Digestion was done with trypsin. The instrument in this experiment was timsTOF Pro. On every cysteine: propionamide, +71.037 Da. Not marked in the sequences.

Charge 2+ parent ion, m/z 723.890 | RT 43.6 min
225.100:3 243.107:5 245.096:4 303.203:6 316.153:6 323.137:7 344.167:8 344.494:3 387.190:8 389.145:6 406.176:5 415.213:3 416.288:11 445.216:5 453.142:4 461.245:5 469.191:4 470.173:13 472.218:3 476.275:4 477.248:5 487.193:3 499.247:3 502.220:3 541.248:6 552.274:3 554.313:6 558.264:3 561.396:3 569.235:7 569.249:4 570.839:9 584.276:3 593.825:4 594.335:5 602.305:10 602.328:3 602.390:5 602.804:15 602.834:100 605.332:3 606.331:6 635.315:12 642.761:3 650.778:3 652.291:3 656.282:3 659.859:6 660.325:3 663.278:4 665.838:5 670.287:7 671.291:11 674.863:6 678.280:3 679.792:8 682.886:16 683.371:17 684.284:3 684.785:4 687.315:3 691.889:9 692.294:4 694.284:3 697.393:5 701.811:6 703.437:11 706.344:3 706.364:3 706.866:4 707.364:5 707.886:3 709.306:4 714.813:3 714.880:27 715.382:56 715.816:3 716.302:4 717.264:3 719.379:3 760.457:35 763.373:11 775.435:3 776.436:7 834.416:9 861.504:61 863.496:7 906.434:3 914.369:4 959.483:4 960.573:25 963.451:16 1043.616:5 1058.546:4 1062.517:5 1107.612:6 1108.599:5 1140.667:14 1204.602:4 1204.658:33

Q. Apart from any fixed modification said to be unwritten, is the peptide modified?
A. Yes, it has oxidation on M4.

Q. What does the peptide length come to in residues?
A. 14 amino acid residues.

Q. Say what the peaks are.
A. y3 +GVK 303.20, y4 +L 416.29, y6 +SV 602.39, y7 +T 703.44, y8 +G 760.46, y9 +T 861.50, y10 +V 960.57, y11 +M[Oxidation] 1107.61, y11^2 554.31, y12 +P 1204.66, y12^2 602.83, y13^2 +N 659.86, b2 +QN 243.11, b4 +PM[Oxidation] 487.19, b6 +VT 687.32, y11-CH4SO 1043.62, y12-CH4SO 1140.67, y12-CH4SO^2 570.84, y12-H2O^2 593.83, b2-H2O 225.10, b3-NH3 323.14, b4-H2O 469.19, b4-NH3 470.17, b5-NH3 569.24, b6-NH3 670.29, p-CH4SO^2 691.89, p-H2O^2 714.88, PM[Oxidation] internal 245.10, PM[Oxidation]V internal 344.17, PM[Oxidation]VT internal 445.22

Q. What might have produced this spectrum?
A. QNPM[Oxidation]VTGTSVLGVK (confident, 99%)